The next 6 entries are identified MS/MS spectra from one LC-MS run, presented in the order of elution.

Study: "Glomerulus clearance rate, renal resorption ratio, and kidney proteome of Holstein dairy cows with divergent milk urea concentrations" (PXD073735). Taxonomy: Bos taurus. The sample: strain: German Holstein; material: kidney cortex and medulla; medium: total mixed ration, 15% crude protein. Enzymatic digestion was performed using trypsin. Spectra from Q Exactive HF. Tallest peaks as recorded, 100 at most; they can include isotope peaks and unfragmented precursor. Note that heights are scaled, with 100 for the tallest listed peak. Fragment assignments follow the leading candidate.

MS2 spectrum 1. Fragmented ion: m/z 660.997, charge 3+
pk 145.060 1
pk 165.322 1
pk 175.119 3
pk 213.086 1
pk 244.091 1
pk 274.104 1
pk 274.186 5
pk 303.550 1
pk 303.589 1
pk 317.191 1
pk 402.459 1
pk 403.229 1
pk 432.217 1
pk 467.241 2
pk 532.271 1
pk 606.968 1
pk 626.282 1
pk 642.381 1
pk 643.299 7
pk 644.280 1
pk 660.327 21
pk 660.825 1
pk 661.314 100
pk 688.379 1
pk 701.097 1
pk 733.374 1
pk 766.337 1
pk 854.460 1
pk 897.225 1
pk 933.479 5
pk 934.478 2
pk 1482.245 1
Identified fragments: 175.12 = y(1) +R, 933.48 = y(8), 467.24 = y(8)(2+), 854.46 = y(15)(2+), 145.06 = b(2) +SG, 274.10 = b(3) +E, 766.34 = b(7), 934.48 = y(8)+i
Best match: SGESYKNPGKPDGVNYIR [90%]
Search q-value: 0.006
Source protein: Junctional adhesion molecule C (JAM3, A7YW22)
Organism: Bos taurus

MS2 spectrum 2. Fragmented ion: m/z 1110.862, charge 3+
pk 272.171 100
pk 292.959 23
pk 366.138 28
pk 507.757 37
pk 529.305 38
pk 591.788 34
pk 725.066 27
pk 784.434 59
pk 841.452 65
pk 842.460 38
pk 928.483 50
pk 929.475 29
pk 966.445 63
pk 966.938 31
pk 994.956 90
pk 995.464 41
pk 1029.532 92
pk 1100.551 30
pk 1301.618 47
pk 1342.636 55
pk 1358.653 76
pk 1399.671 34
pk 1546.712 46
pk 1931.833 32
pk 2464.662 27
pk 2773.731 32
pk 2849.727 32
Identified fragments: 272.17 = y(2) +PR, 529.31 = y(5) +GSL, 784.43 = y(8) +PGT, 841.45 = y(9) +G, 928.48 = y(10) +S, 1029.53 = y(11) +T, 1100.55 = y(12) +A, 1301.62 = y(15) +GGS, 1358.65 = y(16) +G, 1546.71 = y(18) +GM, 966.45 = y(23)(2+), 994.96 = y(24)(2+) +G, 507.76 = b(10)(2+), 1399.67 = b(15), 591.79 = b(12)-H2O(2+), 842.46 = y(9)+i, 995.46 = y(24)(2+)+i
Best match: (ac)-AASKPVEAAM(ox)VSAAGPGSGSGMGGGSATSGPGTGSLPR [90%]
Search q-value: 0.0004
Source protein: Mitochondrial import receptor subunit TOM70 (TOMM70, Q08E34)
Organism: Bos taurus

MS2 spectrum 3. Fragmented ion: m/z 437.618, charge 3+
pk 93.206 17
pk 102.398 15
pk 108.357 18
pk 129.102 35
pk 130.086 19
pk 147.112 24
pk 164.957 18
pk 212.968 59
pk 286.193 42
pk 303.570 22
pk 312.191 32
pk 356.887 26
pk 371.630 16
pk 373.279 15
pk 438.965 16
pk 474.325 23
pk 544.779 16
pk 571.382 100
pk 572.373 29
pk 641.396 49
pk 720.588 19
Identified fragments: 147.11 = y(1) +K, 373.28 = y(3) +LL, 474.33 = y(4) +T, 571.38 = y(5) +P, 286.19 = y(5)(2+), 641.40 = b(6), 129.10 = y(1)-H2O, 130.09 = y(1)-NH3, 312.19 = b(6)-H2O(2+)
Best match: NLKLTAVPTLLK [90%]
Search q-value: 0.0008

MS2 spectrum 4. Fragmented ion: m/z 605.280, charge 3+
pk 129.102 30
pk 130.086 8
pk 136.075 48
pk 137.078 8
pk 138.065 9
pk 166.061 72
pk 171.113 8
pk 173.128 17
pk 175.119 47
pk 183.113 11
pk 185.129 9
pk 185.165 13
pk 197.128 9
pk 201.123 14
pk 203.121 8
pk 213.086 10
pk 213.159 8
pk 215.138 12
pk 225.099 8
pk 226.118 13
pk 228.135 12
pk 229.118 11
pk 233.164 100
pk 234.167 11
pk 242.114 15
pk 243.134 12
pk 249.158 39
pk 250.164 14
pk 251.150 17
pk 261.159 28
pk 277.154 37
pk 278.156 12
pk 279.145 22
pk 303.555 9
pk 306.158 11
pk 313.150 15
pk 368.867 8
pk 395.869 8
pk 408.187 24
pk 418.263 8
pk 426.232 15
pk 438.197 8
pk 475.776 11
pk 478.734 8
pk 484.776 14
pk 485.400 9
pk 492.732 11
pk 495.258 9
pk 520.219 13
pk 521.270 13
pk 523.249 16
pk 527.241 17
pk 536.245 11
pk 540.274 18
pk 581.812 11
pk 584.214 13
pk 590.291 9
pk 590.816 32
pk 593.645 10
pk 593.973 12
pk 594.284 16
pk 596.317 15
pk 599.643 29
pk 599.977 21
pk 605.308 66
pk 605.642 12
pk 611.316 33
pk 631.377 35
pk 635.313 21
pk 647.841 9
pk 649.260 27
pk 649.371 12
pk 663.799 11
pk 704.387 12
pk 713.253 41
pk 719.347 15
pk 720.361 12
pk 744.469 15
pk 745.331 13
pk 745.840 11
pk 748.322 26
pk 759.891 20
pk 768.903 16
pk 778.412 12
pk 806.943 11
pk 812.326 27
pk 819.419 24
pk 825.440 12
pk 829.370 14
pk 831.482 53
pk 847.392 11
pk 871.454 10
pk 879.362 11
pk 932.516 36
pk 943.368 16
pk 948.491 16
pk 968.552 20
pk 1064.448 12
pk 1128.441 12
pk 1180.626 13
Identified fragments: 175.12 = y(1) +R, 584.21 = y(4) +M(ox)M(ox)D, 713.25 = y(5) +E, 812.33 = y(6) +V, 943.37 = y(7) +M, 1128.44 = y(9) +NA, 261.16 = b(2) +FI, 871.45 = b(9), 520.22 = y(4)-CH4SO, 649.26 = y(5)-CH4SO, 748.32 = y(6)-CH4SO, 879.36 = y(7)-CH4SO, 1064.45 = y(9)-CH4SO, 233.16 = a(2), 234.17 = a(2)+i
Best match: FIPGSALNAMVEM(ox)M(ox)DR [90%]
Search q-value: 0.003
Source protein: Isoleucine--tRNA ligase, mitochondrial (IARS2, G3MWG4)
Organism: Bos taurus

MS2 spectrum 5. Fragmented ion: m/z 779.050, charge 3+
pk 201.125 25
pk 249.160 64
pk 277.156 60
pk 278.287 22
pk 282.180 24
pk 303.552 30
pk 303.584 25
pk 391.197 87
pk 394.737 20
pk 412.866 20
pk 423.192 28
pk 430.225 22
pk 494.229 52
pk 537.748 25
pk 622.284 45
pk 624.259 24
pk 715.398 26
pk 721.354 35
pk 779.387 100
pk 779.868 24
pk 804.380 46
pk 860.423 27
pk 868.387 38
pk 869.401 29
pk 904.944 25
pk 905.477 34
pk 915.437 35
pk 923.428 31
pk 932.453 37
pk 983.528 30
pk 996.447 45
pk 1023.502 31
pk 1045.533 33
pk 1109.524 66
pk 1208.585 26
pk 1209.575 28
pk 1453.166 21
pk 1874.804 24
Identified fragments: 423.19 = y(3) +M(ox)EK, 494.23 = y(4) +A, 622.28 = y(5) +Q, 721.35 = y(6) +V, 868.39 = y(7) +M(ox), 996.45 = y(8) +Q, 1109.52 = y(9) +L, 1208.59 = y(10) +V, 277.16 = b(2) +IY, 391.20 = b(3) +N, 430.23 = y(4)-CH4SO, 932.45 = y(8)-CH4SO, 1045.53 = y(9)-CH4SO, 860.42 = b(9)-NH3, 1209.58 = b(12)-NH3, 249.16 = a(2)
Best match: IYNLGTGTGYSVLQM(ox)VQAM(ox)EK [99%]
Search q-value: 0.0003
Source protein: UDP-glucose 4-epimerase (GALE, Q3T105)
Organism: Bos taurus

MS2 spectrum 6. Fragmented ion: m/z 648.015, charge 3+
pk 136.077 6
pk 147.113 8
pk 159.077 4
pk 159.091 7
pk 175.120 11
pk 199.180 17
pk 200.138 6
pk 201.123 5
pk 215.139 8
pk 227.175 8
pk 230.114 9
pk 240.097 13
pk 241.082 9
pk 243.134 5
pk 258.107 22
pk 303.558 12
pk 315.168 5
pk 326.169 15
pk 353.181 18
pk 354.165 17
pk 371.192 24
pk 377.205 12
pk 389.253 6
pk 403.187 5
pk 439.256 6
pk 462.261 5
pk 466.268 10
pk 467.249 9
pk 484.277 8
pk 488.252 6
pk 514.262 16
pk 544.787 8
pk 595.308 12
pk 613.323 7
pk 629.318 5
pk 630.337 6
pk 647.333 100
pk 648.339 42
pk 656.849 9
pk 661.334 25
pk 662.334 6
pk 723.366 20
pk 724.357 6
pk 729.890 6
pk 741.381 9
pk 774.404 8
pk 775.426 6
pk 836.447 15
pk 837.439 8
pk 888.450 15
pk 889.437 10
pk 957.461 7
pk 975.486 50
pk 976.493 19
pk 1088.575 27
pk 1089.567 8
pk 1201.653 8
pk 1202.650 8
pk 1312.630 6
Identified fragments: 147.11 = y(1) +K, 377.21 = y(3) +TE, 514.26 = y(4) +H, 661.33 = y(5) +F, 774.40 = y(6) +I, 888.45 = y(7) +N, 975.49 = y(8) +S, 488.25 = y(8)(2+), 1088.58 = y(9) +L, 544.79 = y(9)(2+), 1201.65 = y(10) +L, 729.89 = y(12)(2+) +EQ, 258.11 = b(2) +QE, 371.19 = b(3) +I, 484.28 = b(4) +I, 613.32 = b(5) +E, 741.38 = b(6) +Q, 957.46 = y(8)-H2O, 656.85 = y(11)-NH3(2+), 240.10 = b(2)-H2O, 241.08 = b(2)-NH3, 353.18 = b(3)-H2O, 354.17 = b(3)-NH3, 466.27 = b(4)-H2O, 467.25 = b(4)-NH3, 595.31 = b(5)-H2O, 723.37 = b(6)-H2O, 724.36 = b(6)-NH3, 836.45 = b(7)-H2O, 837.44 = b(7)-NH3, 230.11 = a(2), 199.18 = int(II-CO), 201.12 = int(LS), 215.14 = int(EI-CO), 227.18 = int(II), 243.13 = int(EI), 315.17 = int(LSN), 662.33 = y(5)+i, 976.49 = y(8)+i, 1202.65 = y(10)+i
Best match: QEIIEQLLSNIFHTEK [99%]
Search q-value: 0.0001
Source protein: Protein phosphatase 6 regulatory subunit 3 (PPP6R3, A0A3Q1MMR9)
Organism: Bos taurus